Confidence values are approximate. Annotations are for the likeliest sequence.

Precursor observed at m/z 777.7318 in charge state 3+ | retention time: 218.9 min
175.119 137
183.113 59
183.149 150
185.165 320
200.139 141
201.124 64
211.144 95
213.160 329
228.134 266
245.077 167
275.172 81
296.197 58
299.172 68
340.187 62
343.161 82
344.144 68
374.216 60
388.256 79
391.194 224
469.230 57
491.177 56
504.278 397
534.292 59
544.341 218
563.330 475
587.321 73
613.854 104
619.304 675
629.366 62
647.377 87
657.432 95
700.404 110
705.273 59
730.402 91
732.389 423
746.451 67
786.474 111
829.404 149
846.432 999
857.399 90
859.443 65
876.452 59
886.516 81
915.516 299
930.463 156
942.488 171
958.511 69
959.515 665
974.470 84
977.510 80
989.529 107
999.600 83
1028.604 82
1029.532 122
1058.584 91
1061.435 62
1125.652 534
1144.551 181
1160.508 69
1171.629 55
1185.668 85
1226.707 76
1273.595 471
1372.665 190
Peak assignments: y(1) at 175.119, internal LS-H2O at 183.113, a(2) at 185.165, internal LN-CO at 200.139, internal LS at 201.124, b(2) at 213.160, internal LN at 228.134, internal DE at 245.077, internal NLD at 343.161, internal VDE at 344.144, y(3) at 391.194, internal PYN[Deamidated]D at 491.177, y(4) at 504.278, y(5) at 619.304, b(7) at 700.404, internal PYN[Deamidated]DVD at 705.273, y(6) at 732.389, y(7)-NH3 at 829.404, y(7) at 846.432, b(9) at 930.463, y(8)-NH3 at 942.488, y(8) at 959.515, b(10) at 1029.532, y(9) at 1058.584, b(11) at 1144.551, b(12) at 1273.595, b(13) at 1372.665
Ranking:
* IVLGGPYN[Deamidated]DVDEVLNLDLSER (high, 90%)
Molecular formula: C102H163N25O37; Theoretical neutral mass: 2330.1642 Da; Intensity explained: 62%; Bond coverage: 13 of 20; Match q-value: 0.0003

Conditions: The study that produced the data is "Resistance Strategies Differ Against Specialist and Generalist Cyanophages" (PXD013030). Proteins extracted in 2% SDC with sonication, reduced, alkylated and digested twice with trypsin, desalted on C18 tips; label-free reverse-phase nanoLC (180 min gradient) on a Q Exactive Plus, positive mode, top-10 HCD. The proteins were cleaved with trypsin. Ion dissociation was performed by HCD.